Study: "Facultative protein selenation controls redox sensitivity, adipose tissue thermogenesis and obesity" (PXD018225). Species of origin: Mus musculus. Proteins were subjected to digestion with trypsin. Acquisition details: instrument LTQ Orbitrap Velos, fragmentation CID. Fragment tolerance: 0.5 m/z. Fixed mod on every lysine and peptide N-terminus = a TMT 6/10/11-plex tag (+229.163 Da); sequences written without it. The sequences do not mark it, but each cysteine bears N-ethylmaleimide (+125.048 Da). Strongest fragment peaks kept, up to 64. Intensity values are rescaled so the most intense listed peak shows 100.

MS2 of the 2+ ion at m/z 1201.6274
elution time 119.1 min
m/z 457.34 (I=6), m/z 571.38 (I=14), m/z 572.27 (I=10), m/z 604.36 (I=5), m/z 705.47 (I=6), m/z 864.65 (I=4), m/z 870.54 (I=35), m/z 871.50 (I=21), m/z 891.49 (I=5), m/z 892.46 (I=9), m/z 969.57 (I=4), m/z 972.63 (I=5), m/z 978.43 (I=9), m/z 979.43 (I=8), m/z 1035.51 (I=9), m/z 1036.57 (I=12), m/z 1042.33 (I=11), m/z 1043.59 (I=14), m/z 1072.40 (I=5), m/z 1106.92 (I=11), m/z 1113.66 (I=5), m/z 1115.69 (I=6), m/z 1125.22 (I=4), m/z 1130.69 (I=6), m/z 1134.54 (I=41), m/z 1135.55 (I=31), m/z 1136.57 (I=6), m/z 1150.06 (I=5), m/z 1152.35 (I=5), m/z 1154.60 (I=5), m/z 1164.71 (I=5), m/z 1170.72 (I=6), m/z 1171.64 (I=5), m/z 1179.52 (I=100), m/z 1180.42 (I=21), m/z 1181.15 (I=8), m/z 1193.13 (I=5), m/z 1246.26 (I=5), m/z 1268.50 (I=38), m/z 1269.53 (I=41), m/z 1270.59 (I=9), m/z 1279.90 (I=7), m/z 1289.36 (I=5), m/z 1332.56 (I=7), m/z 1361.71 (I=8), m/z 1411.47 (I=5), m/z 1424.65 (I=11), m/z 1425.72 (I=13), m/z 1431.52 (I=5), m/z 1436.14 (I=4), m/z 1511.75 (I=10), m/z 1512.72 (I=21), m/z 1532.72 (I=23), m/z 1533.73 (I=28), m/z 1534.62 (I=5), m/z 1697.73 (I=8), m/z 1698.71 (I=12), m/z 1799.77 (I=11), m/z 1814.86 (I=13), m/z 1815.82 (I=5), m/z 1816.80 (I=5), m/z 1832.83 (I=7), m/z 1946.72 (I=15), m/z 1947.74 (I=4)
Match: QVFTWSGVPEGDGLEWPIR, probability 99%
Theoretical neutral mass: 2401.2269 Da | Error: +5.5 ppm | Share of listed intensity explained: 42% | Protein: Palmitoyltransferase ZDHHC6 (Zdhhc6, Q9CPV7) | Location: 274-292 | Precursor neutral mass: 2401.240 Da
Identified fragments: 457.34 b2 | 571.38 y4 | 604.36 b3 | 705.47 b4 | 870.54 y7 | 871.50 y7 isotope | 891.49 b5 | 978.43 b6 | 1035.51 b7 | 1042.33 y9 | 1134.54 b8 | 1135.55 b8 isotope | 1154.60 y10-NH3 | 1268.50 y11 | 1424.65 y13 | 1511.75 y14 | 1532.72 b12 | 1533.73 b12 isotope | 1697.73 y15 | 1814.86 b15-NH3 | 1815.82 b15-NH3 isotope